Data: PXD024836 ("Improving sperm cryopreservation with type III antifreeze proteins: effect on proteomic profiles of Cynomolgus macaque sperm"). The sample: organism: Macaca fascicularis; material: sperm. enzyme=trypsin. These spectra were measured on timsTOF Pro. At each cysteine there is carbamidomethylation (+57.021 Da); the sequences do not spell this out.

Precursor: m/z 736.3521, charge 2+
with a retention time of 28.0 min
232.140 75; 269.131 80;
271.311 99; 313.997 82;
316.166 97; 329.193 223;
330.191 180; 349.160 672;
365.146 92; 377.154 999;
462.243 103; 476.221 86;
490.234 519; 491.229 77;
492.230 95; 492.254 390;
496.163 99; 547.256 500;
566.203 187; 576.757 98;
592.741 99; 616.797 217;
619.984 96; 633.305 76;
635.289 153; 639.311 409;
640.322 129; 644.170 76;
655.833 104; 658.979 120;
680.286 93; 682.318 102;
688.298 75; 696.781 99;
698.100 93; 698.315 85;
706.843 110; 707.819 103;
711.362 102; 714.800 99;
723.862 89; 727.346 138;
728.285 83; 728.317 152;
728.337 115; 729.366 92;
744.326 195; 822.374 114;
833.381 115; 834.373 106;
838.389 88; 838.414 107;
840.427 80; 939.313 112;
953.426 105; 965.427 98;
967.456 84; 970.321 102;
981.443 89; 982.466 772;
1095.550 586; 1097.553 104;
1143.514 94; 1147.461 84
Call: (pyro)-QAGHLGSQAFYPGR, very high, 99%
Modifications: cyclisation to pyroglutamate on the N-terminus; Calculated monoisotopic mass: 1470.7004 Da; Precursor error: -7.3 ppm; Intensity explained: 55%; Bonds covered: 8 of 13; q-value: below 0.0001; Precursor neutral mass: 1470.690 Da; Stretches of unproven order: Q1-H4, Q8-A9, G13-R14
Peak identities:
232.140,y(2)
329.193,y(3)
349.160,a(4)
377.154,b(4)
462.243,a(5)
490.234,b(5)
492.254,y(4)
547.256,b(6)
639.311,y(5)
727.346,prec-H2O++
744.326,b(8)-H2O
833.381,b(9)
838.414,y(7)
965.427,y(9)-NH3
982.466,y(9)
1095.550,y(10)
1143.514,b(11)